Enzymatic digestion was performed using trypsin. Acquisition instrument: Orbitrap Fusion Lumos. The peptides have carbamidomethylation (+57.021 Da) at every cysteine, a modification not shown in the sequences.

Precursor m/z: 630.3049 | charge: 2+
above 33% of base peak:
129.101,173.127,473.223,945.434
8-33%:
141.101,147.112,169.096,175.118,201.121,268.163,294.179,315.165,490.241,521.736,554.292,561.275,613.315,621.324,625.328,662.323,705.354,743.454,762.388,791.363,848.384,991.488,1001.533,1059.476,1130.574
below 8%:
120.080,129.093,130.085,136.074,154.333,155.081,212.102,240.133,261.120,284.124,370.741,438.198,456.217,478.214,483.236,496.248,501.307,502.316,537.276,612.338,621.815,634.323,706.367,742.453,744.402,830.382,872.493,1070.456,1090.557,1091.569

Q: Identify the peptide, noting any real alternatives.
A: SINPGETAPSMR
Confidence in the match: 0.99

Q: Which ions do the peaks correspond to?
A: 141.101 [internal AP-28], 155.081 [internal PG], 169.096 [internal AP], 173.127 [a2], 175.118 [y1], 201.121 [b2], 212.102 [internal NP], 315.165 [b3], 473.223 [y9^2+], 490.241 [y4], 521.736 [y10-17^2+], 561.275 [y5], 662.323 [y6], 791.363 [y7], 830.382 [y8-18], 848.384 [y8], 945.434 [y9], 1059.476 [y10]

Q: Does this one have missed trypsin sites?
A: No missed sites.

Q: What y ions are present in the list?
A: y1, y4, y5, y6, y7, y8, y9 and y10.

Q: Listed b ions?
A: b2 and b3.